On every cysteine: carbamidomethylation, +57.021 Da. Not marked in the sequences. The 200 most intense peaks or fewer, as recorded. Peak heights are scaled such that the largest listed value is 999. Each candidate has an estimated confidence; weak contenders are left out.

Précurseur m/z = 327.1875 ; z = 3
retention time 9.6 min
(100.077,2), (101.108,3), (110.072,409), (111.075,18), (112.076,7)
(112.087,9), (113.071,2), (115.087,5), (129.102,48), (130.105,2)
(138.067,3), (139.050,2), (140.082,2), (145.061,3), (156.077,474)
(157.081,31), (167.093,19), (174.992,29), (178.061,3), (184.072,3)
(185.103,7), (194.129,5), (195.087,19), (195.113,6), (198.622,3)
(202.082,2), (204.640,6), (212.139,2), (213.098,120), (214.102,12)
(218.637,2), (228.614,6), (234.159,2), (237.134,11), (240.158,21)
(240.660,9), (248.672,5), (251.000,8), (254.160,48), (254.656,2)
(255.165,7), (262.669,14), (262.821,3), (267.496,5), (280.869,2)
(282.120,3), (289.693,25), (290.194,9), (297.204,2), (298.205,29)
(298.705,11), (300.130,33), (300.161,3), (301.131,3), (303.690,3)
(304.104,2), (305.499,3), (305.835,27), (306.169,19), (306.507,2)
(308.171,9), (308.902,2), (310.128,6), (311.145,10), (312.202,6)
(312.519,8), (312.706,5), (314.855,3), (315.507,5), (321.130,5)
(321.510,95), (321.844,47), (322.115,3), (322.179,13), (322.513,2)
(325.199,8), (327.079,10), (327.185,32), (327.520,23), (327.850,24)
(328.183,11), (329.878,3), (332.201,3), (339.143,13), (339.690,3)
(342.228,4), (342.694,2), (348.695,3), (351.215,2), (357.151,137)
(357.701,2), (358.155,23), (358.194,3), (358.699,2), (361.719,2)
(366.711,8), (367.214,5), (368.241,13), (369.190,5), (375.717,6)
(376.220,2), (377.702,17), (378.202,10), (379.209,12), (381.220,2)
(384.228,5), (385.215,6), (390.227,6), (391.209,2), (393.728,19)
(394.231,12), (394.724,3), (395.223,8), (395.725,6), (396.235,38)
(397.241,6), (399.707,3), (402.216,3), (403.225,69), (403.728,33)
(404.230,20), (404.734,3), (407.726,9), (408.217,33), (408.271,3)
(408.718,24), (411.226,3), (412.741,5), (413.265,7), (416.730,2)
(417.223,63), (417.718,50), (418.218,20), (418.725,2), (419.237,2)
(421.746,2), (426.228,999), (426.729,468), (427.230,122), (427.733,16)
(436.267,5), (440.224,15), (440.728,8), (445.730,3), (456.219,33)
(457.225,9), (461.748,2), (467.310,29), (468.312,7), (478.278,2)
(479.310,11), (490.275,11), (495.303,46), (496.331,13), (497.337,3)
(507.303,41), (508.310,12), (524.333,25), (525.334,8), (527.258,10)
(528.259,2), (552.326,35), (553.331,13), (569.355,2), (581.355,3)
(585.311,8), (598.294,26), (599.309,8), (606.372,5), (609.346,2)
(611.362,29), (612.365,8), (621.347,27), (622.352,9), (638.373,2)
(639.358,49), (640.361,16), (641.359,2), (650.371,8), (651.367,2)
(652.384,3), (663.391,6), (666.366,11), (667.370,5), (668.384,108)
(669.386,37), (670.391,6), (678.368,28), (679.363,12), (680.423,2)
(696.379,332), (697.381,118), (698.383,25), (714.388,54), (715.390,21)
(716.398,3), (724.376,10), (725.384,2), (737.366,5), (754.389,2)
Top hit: KPRAAVGSGH (confidence 99%)
Monoisotopic mass: 978.5359 Da; Mass error: +4.8 ppm; Source protein: Adenine DNA glycosylase (MUTYH, Q9UIF7); Neutral mass: 978.541 Da; Order not fixed by the main ion series: none
Fragment ions: 156.08 is y1 | 213.10 is y2 | 300.13 is y3 | 357.15 is y4 | 456.22 is y5 | 228.61 is y5++ | 527.26 is y6 | 598.29 is y7 | 754.39 is y8 | 377.70 is y8++ | 426.23 is y9++ | 524.33 is b5 | 262.67 is b5++ | 312.20 is b6++ | 680.42 is b7 | 384.23 is b8++ | 412.74 is b9++ | 138.07 is y1-H2O | 195.09 is y2-H2O | 282.12 is y3-H2O | 339.14 is y4-H2O | 737.37 is y8-NH3 | 369.19 is y8-NH3++ | 417.22 is y9-H2O++ | 417.72 is y9-NH3++ | 436.27 is b4-NH3 | 218.64 is b4-NH3++ | 507.30 is b5-NH3 | 606.37 is b6-NH3 | 303.69 is b6-NH3++ | 663.39 is b7-NH3 | 332.20 is b7-NH3++ | 375.72 is b8-NH3++ | 101.11 is a1 | 321.51 is p-NH3+++ | 327.19 is p+++ | 490.28 is p++ | 145.06 is internal GS | 184.07 is internal GSG-H2O | 202.08 is internal GSG | 254.16 is internal PR | 325.20 is internal PRA | 396.24 is internal PRAA | 495.30 is internal PRAAV | 552.33 is internal PRAAVG | 110.07 is imm(H) | 112.09 is imm(R-NH3) | 111.08 is imm(H) M+1 | 157.08 is y1 M+1 | 214.10 is y2 M+1 | 255.17 is internal PR M+1 | 301.13 is y3 M+1 | 321.84 is p-NH3+++ M+1 | 322.18 is p-NH3+++ M+2 | 322.51 is p-NH3+++ M+3 | 327.52 is p+++ M+1 | 358.16 is y4 M+1 | 376.22 is b8-NH3++ M+1 | 378.20 is y8++ M+1 | 397.24 is internal PRAA M+1 | 418.22 is y9-NH3++ M+1 | 426.73 is y9++ M+1 | 427.23 is y9++ M+2 | 427.73 is y9++ M+3 | 457.23 is y5 M+1 | 508.31 is b5-NH3 M+1 | 525.33 is b5 M+1 | 528.26 is y6 M+1 | 553.33 is internal PRAAVG M+1

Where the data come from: organism=Homo sapiens. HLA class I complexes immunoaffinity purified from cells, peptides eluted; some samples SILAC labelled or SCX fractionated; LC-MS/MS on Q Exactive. Recorded for this sample: strain: JY; material: cells; extract: HLA class I bound peptides (immunoprecipitation); method: Q Exactive. Fragmentation was done with HCD.